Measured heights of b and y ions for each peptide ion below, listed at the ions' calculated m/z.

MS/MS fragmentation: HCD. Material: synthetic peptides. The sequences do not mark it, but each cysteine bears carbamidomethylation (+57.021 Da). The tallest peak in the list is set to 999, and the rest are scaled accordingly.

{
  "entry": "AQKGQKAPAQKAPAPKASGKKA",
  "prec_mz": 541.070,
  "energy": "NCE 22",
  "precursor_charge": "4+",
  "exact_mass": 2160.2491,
  "x": [654.725, 612.027, 483.956, 648.709, 725.430, 200.103, 534.314, 356.709, 218.150, 561.336, 507.635, 513.309, 641.373, 641.385, 557.993, 393.745, 688.394, 712.410, 604.349, 477.790, 490.298, 577.356, 550.333, 954.573, 568.830, 281.171, 760.949, 328.198, 440.754, 459.265, 689.430, 691.408, 786.483, 321.190, 385.219, 800.968, 491.616, 809.463, 405.235],
  "abundance": [999, 869, 410, 375, 357, 298, 234, 206, 173, 168, 156, 139, 137, 137, 124, 112, 109, 106, 106, 94, 80, 77, 75, 57, 54, 53, 43, 39, 39, 38, 36, 36, 33, 28, 27, 26, 26, 25, 20],
  "annotation": ["y20^3", "y19^3", "y15^3", "b20^3", "y15^2", "b2", "b16^3", "b7^2", "y2", "y6", "y16^3", "y11^2", "b6", "y13^2", "b17^3", "y8^2", "b14^2", "b7", "b12^2", "y10^2", "y5", "y12^2", "y17^3", "y10", "b11^2", "y6^2", "y16^2", "b3", "b9^2", "b14^3", "y7", "b21^3", "y8", "b6^2", "b4", "b16^2", "b15^3", "b8", "b8^2"]
}

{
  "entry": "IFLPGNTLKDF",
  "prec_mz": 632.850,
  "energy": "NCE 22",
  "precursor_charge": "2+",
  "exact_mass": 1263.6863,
  "x": [891.457, 261.160, 374.244, 502.774, 1004.541, 446.232, 166.086, 623.340, 794.404, 409.208, 281.113, 576.308, 550.311, 737.383, 856.493],
  "abundance": [999, 716, 275, 271, 227, 167, 88, 50, 41, 34, 28, 23, 23, 16, 11],
  "annotation": ["y8", "b2", "b3", "y9^2", "y9", "y8^2", "y1", "y5", "y7", "y3", "y2", "y10^2", "b10^2", "y6", "b8"]
}

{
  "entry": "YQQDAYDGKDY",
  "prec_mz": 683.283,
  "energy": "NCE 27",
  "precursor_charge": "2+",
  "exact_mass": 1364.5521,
  "x": [292.129, 597.251, 1074.438, 760.315, 946.379, 482.225, 831.352, 592.746, 416.180, 420.188, 425.203, 297.108, 606.252, 535.215, 182.081, 601.752, 769.315, 1202.496, 1184.485, 537.722, 884.342, 941.364, 1069.458, 380.661],
  "abundance": [999, 906, 637, 491, 437, 331, 322, 238, 149, 146, 145, 112, 110, 85, 75, 69, 53, 45, 38, 20, 18, 17, 17, 13],
  "annotation": ["b2", "y5", "y9", "y6", "y8", "y4", "y7", "b10^2", "y7^2", "b3", "y3", "y2", "b5", "b4", "y1", "y10^2", "b6", "y10", "b10", "y9^2", "b7", "b8", "b9", "y6^2"]
}

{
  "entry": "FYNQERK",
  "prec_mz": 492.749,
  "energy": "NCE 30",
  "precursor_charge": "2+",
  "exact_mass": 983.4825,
  "x": [674.358, 419.214, 837.421, 147.113, 560.315, 311.139, 337.683, 303.214, 432.257],
  "abundance": [999, 349, 346, 295, 215, 157, 126, 122, 61],
  "annotation": ["y5", "y6^2", "y6", "y1", "y4", "b2", "y5^2", "y2", "y3"]
}

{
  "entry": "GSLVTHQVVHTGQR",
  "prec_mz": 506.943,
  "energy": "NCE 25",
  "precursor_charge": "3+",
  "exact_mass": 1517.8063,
  "x": [581.807, 631.342, 531.284, 687.884, 598.306, 461.247, 258.145, 299.656, 529.791, 697.374, 462.754, 924.501, 357.213, 921.515, 822.447, 796.442, 360.199, 580.315, 145.061, 458.261, 349.191, 398.725, 723.378, 175.119, 411.727, 595.320, 672.855],
  "abundance": [999, 628, 362, 221, 184, 167, 164, 113, 103, 73, 73, 69, 63, 61, 59, 55, 49, 42, 40, 32, 24, 23, 23, 17, 16, 16, 6],
  "annotation": ["y10^2", "y11^2", "y9^2", "y12^2", "y5", "y4", "b3", "y5^2", "b10^2", "y6", "y8^2", "y8", "b4", "b9", "b8", "y7", "y3", "b11^2", "b2", "b5", "y6^2", "y7^2", "b7", "y1", "b8^2", "b6", "b13^2"]
}

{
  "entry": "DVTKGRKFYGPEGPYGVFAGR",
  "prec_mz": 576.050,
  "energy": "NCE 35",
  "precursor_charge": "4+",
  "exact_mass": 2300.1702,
  "x": [450.246, 718.370, 606.336, 303.178, 876.939, 769.399, 549.314, 232.140, 225.627, 175.119, 576.812, 215.103, 479.249, 511.600, 689.859, 433.730, 926.473, 848.428, 316.150, 625.338, 275.161, 766.896, 696.366, 657.368, 1152.616, 993.521, 548.301, 584.962, 866.452, 462.240, 501.267, 417.228, 785.463, 1095.595, 932.531, 565.954, 923.473, 444.245, 460.242, 729.388, 466.769],
  "abundance": [999, 656, 541, 428, 184, 173, 147, 135, 121, 102, 79, 73, 71, 63, 58, 52, 40, 28, 27, 27, 22, 22, 17, 15, 15, 15, 13, 12, 11, 8, 8, 8, 8, 8, 7, 6, 6, 5, 5, 5, 3],
  "annotation": ["y4", "b13^2", "y6", "y3", "b16^2", "y7", "y5", "y2", "y4^2", "y1", "b10^2", "b2", "b13^3", "b14^3", "b12^2", "y8^2", "b17^2", "b15^2", "b3", "b11^2", "y5^2", "b14^2", "y19^3", "b6", "b10", "y18^2", "b9^2", "b16^3", "y8", "y9^2", "b5", "b11^3", "b7", "b9", "b8", "b15^3", "y9", "b4", "b12^3", "y20^3", "b8^2"]
}

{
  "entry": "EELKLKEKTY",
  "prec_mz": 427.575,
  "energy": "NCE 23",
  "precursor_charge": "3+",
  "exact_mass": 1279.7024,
  "x": [511.816, 550.322, 455.274, 182.081, 540.266, 391.226, 576.337, 259.092, 283.129, 334.684, 499.798, 668.361, 411.224, 781.445],
  "abundance": [999, 622, 410, 230, 206, 197, 192, 88, 76, 65, 54, 48, 42, 41],
  "annotation": ["y8^2", "b9^2", "y7^2", "y1", "y4", "y6^2", "y9^2", "b2", "y2", "y5^2", "b8^2", "y5", "y3", "y6"]
}

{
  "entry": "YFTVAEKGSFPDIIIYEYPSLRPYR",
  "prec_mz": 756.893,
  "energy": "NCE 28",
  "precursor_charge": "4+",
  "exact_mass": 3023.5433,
  "x": [728.883, 729.381, 672.341, 785.425, 905.478, 311.139, 839.430, 590.809, 526.288, 948.007, 899.480, 838.772, 841.967, 632.340, 671.819, 1093.568, 412.187, 1130.552, 728.361, 954.501, 815.093, 871.795, 1342.631, 983.483, 175.119, 772.079, 1021.541, 896.451, 896.463, 784.903, 1157.615, 711.335],
  "abundance": [999, 978, 768, 463, 436, 239, 238, 211, 190, 169, 139, 135, 133, 124, 120, 110, 97, 83, 72, 71, 58, 57, 56, 56, 51, 50, 45, 42, 42, 40, 37, 37],
  "annotation": ["y11^2", "y18^3", "y10^2", "y12^2", "y23^3", "b2", "b7", "y9^2", "y8^2", "y15^2", "y14^2", "y21^3", "y13^2", "y15^3", "b12^2", "y18^2", "b3", "b10", "b13^2", "y24^3", "y20^3", "y22^3", "b12", "b9", "y1", "y19^3", "y16^2", "b8", "b23^3", "b14^2", "y19^2", "b6"]
}